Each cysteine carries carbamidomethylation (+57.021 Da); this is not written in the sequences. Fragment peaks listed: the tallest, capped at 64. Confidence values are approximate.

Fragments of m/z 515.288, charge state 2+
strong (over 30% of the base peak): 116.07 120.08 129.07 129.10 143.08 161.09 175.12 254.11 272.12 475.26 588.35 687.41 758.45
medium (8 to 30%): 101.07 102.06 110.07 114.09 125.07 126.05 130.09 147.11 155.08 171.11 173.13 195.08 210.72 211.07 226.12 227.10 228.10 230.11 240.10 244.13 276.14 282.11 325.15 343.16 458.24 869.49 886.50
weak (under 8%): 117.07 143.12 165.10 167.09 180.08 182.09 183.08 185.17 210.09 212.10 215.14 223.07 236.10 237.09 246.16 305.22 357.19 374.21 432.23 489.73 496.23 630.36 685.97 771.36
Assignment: (ac)-TQAVITQAR
Confidence: 85%
Modifications: acetylation on the N-terminus
Chemical formula: C43H76N14O15
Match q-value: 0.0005
From protein: DUF541 domain-containing protein (H16_A2977, Q0K7G8)
Organism: Cupriavidus necator
Measured neutral mass: 1028.561 Da
Residues whose order the peaks leave open: none
Assigned peaks: 175.12 = y1, 246.16 = y2, 374.21 = y3, 475.26 = y4, 588.35 = y5, 687.41 = y6, 758.45 = y7, 886.50 = y8, 272.12 = b2, 343.16 = b3, 357.19 = y3-17, 458.24 = y4-17, 869.49 = y8-17, 254.11 = b2-18, 325.15 = b3-18, 116.07 = a1, 244.13 = a2, 143.12 = AV-28 internal, 171.11 = AV internal, 212.10 = TQ-18 internal, 215.14 = IT internal, 230.11 = TQ internal, 101.07 = immonium Q

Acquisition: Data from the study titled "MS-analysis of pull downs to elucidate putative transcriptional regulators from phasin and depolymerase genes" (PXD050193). The sample was sourced from Cupriavidus necator H16. Recorded for this sample: strain: Re2058/pCB113 (derived from H16); material: promoter pull-down eluate from crude protein extract; medium: mineral salts medium with canola oil and urea; treatment: promoter DNA pull-down. Digestion protease: trypsin. What were the spectra measured on? Q Exactive HF. These are deconvoluted peaks, so an ion of higher charge, the precursor included, can appear at its 1+ m/z.